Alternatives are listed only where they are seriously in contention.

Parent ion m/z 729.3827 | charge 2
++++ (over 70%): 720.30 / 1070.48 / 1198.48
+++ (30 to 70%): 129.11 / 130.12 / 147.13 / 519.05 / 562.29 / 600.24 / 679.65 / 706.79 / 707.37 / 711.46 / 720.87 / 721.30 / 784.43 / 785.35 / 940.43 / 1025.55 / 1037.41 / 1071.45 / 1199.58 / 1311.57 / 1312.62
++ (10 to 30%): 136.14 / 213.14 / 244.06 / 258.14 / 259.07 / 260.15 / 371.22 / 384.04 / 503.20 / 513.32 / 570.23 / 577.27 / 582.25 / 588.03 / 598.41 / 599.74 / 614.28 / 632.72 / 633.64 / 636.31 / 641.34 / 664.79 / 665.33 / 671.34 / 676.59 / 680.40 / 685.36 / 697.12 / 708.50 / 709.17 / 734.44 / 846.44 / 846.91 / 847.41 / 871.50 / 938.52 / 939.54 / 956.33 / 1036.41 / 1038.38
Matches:
- EELERQAVDQIK, confident, 99%
PTMs: none
Mass error: -0.9 ppm
Explained intensity: 32%
Source protein: Ezrin (EZR, P15311)
Position in protein: 401-412
Organism: Homo sapiens
Ions assigned: y1-18 at 129.11, y1 at 147.13, b2 at 259.07, y2 at 260.15, y3-17 at 371.22, y4 at 503.20, y10^2+ or b10^2+ at 600.24, y11^2+ at 665.33, precursor-18^2+ at 720.30, b9 at 1070.48, b9 13C at 1071.45, b10 at 1198.48, y10 at 1199.58, b11 at 1311.57, b11 13C at 1312.62

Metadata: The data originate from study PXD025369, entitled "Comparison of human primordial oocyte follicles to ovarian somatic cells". Source species: Homo sapiens. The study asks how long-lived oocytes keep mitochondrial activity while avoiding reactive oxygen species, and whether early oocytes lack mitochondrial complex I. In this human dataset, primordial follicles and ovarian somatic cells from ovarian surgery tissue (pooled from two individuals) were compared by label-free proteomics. Recorded for this sample: clinical group: ovarian surgery patients. The peptides result from digestion with trypsin. How were the spectra acquired? On Orbitrap Eclipse, using HCD. Fragments were measured at unit resolution, so match them within 0.5 m/z.